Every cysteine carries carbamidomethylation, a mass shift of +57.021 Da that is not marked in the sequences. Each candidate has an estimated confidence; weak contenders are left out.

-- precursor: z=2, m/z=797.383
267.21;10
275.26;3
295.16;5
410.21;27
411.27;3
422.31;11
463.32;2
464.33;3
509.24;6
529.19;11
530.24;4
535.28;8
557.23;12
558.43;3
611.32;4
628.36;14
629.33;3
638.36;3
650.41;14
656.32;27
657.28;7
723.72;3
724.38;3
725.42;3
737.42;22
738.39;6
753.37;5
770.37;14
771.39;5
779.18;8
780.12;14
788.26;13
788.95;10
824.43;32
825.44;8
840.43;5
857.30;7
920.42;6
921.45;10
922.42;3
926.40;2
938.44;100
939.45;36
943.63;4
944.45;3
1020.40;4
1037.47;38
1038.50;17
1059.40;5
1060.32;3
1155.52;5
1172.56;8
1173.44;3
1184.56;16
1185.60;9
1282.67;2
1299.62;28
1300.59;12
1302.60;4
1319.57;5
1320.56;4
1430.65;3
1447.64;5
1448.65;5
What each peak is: y2 +QK = 275.26, y3 +F = 422.31, y4 +L = 535.28, y5 +D = 650.41, y6 +S = 737.42, y7 +S = 824.43, y8 +N = 938.44, y9 +V = 1037.47, y10 +F = 1184.56, y11 +D = 1299.62, b2 +FF = 295.16, b3 +D = 410.21, b4 +F = 557.23, b5 +V = 656.32, b6 +N = 770.37, b7 +S = 857.30, b8 +S = 944.45, b9 +D = 1059.40, b10 +L = 1172.56, b11 +F = 1319.57, b12 +Q = 1447.64, y8-H2O = 920.42, y8-NH3 = 921.45, y11-NH3 = 1282.67, b5-H2O = 638.36, b6-NH3 = 753.37, b7-NH3 = 840.43, b8-H2O = 926.40, b10-NH3 = 1155.52, b11-NH3 = 1302.60, b12-NH3 = 1430.65, a2 = 267.21, a4 = 529.19, a5 = 628.36, precursor-H2O^2 = 788.26, b3 iso1 = 411.27, b5 iso1 = 657.28, y6 iso1 = 738.39, b6 iso1 = 771.39, y7 iso1 = 825.44, y8-NH3 iso1 = 922.42, y8 iso1 = 939.45, y9 iso1 = 1038.50, b9 iso1 = 1060.32, b10 iso1 = 1173.44, y10 iso1 = 1185.60, y11 iso1 = 1300.59, b11 iso1 = 1320.56, b12 iso1 = 1448.65
Best hit: FFDFVNSSDLFQK
ID confidence: 99%
Alternative assignments: none found
Molecular formula: C76H104N16O22; Calculated monoisotopic mass: 1592.7511 Da; Matched intensity: 89%; Backbone bonds with an ion: 11 of 12; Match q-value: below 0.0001; Order not fixed by the main ion series: none

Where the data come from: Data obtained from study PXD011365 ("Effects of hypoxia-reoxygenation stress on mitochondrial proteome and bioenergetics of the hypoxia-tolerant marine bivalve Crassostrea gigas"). Sample origin: Magallana gigas. Gill mitochondria isolated; total proteins separated by 1D PAGE and in-gel trypsin digested (LTQ Orbitrap Classic), or phosphoproteins enriched with Pro-Q Diamond, short 1D PAGE cleanup, in-gel digestion, StageTips; C18 nanoLC, data-dependent CID MS/MS on LTQ Orbitrap Velos. Sample conditions: material: gill mitochondria; extract: phosphoprotein-enriched mitochondrial proteins. Proteins were cut into peptides with trypsin. Fragment m/z values are accurate only to about 0.5.